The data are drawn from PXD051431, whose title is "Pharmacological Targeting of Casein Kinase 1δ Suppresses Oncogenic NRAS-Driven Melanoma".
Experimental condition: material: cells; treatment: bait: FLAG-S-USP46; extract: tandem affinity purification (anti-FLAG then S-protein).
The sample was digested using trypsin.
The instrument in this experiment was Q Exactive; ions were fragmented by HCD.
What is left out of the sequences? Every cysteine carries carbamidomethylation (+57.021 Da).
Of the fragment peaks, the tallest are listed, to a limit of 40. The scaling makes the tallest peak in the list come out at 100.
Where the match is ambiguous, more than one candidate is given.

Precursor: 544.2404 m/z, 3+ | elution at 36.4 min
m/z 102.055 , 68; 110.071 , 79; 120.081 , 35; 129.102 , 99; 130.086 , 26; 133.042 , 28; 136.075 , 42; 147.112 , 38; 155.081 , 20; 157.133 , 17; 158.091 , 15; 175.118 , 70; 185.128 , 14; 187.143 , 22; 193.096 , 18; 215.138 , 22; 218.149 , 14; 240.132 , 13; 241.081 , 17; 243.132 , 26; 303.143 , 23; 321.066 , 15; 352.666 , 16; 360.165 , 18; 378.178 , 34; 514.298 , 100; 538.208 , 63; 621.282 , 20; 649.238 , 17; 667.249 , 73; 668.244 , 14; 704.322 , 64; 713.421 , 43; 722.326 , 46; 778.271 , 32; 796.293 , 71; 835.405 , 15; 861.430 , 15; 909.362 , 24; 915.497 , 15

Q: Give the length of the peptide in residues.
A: Its length is 13 residues.

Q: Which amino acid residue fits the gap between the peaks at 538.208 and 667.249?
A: The gap is 129.041, which matches glutamate (E), residue mass 129.043.

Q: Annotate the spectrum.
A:
y1 +K	147.11
y2 +A	218.15
y3 +C	378.18
y4 +C	538.21
y5 +E	667.25
y6 +E	796.29
y7 +L	909.36
b5	621.28
b6 +T	722.33
b7 +L	835.41
y1-H2O	129.10
y1-NH3	130.09
y3-H2O	360.17
y5-H2O	649.24
y6-H2O	778.27
b2-H2O	240.13
b6-H2O	704.32
b6-H2O^2+	352.67
int TL-CO	187.14
int TL	215.14
int LE	243.13
int CC	321.07
imm(E)	102.06
imm(C(cam))	133.04
imm(Y)	136.08

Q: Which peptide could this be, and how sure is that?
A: KEYEATLEECCAK, probability 99%

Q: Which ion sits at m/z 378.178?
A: The peak at m/z 378.178 is the ion y3, which here means the last 3 residues (CAK), charge 1+.

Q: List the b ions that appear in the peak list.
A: b5, b6 and b7.

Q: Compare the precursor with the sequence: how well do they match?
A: m/z (calc) = 544.2411; error = -1.3 ppm.